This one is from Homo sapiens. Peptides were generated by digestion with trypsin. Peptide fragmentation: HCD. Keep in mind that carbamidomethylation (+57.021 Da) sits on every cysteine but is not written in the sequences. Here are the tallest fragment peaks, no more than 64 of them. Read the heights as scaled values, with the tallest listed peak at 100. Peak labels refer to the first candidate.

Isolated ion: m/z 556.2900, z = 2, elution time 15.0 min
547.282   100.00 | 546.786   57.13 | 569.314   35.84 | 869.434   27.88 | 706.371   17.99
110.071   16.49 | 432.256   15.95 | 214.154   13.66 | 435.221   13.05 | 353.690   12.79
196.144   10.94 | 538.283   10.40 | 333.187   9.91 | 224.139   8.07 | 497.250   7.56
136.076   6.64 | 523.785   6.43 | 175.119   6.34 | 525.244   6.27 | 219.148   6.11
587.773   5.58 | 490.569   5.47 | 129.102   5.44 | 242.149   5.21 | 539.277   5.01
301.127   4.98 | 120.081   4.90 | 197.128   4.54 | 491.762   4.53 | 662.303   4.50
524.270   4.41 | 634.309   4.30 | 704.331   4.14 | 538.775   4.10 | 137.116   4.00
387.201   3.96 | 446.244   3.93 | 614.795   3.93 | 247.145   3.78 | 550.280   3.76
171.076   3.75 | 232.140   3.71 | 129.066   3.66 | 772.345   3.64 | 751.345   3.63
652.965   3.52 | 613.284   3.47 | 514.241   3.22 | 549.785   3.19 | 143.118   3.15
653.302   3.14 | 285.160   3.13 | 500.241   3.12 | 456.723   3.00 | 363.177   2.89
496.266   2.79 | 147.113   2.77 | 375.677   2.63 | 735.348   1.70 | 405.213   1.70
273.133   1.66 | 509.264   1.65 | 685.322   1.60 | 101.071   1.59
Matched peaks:
  547.282 parent-NH3 2+
  546.786 parent-H2O 2+
  569.314 y5
  869.434 y7
  706.371 y6
  110.071 immonium H
  432.256 y4
  214.154 a2
  435.221 y7 2+
  353.690 y6 2+
  333.187 y3
  224.139 b2-H2O
  136.076 immonium Y
  175.119 y1
  525.244 b4-NH3
  242.149 b2
  301.127 int. YH
  491.762 y8 2+
  662.303 b5-NH3
  387.201 b3-H2O
  232.140 y2
  285.160 y5 2+
  405.213 b3
  273.133 int. YH-CO
  101.071 a1
Ranking:
1. QIYHHVTGR isolated at M+1 (90%)
Source protein: Deoxyribose-phosphate aldolase (DERA, Q9Y315)
Protein positions: 300-308
Measured neutral mass: 1110.565 Da (M+1 peak)
Order not shown by the fragments: none